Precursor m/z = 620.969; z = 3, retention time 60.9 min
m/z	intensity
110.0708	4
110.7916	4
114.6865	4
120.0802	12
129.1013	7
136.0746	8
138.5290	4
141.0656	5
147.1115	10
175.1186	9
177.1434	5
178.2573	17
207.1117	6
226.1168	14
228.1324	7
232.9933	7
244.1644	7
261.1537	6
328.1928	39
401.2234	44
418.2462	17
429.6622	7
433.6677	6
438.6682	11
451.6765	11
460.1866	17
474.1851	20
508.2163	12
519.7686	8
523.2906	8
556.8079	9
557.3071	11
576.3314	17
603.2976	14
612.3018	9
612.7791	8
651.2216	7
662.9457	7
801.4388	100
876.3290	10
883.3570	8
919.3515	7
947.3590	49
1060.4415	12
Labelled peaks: 110.07 imm H; 120.08 imm F; 129.10 y1-H2O; 147.11 y1; 226.12 internal PQ; 228.13 internal IN; 261.15 y2; 401.22 y7++; 429.66 b7-H2O++; 438.67 b7++; 474.19 b8++; 576.33 y5; 801.44 y7; 876.33 b7; 883.36 b8-CH4SO; 947.36 b8; 1060.44 b9
Likeliest peptide: FENHM(ox)SNALPQTTINK - probable, 90%
Mods: oxidation on M5
Molecular formula: C79H125N23O27S
Theoretical neutral mass: 1859.8836 Da
Bonds covered: 6 of 15
Measured neutral mass: 1859.885 Da

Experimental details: Sample details: organism: Saccharomyces cerevisiae. The protease used was trypsin. Frag. method: HCD.